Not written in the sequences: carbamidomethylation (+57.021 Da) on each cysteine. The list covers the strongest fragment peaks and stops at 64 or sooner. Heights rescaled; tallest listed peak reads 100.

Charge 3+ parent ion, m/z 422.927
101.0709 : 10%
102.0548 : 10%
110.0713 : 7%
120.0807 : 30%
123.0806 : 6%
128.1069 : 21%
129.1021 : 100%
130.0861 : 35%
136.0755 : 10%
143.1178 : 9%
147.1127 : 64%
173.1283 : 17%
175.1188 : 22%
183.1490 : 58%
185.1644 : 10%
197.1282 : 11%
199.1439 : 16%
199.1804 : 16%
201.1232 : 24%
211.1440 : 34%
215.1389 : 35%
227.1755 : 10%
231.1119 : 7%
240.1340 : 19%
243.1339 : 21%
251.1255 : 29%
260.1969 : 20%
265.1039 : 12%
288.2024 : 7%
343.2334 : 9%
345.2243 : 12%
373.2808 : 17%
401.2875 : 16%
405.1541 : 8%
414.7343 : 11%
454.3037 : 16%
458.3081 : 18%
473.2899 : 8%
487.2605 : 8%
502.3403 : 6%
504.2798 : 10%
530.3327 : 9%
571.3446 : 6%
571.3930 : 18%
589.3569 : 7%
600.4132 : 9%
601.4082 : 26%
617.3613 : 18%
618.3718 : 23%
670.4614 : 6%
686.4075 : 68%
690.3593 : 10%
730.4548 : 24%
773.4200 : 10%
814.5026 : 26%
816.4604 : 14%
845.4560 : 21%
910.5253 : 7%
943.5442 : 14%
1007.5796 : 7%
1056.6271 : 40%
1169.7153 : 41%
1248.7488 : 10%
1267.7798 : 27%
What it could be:
#1 PLLEKPTEVLK: very strong, 99%
Matched intensity: 42%
Cleavages seen: 8 of 10
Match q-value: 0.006
Fragment ions: 129.1021 -> y1-H2O+, 686.4075 -> y6+, 147.1127 -> y1+, 183.1490 -> a2+, 1169.7153 -> y10+, 1056.6271 -> y9+, 130.0861 -> y1-NH3+, 211.1440 -> b2+, 814.5026 -> y7+, 260.1969 -> y2+, 943.5442 -> y8+, 102.0548 -> imm. E, 589.3569 -> y5+, 1007.5796 -> b9+, 571.3446 -> y5-H2O+

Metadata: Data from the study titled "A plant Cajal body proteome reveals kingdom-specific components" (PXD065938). Species: Nicotiana benthamiana. Conditions of this sample: material: leaf nuclear fractions and isolated Cajal bodies; extract: fluorescence-activated sorted nuclei and particles, crosslink reversed; method: label-free, Orbitrap Exploris 480, top20 HCD; pooled peak list. Digestion protease: trypsin. These are deconvoluted peaks, so an ion of higher charge, the precursor included, can appear at its 1+ m/z.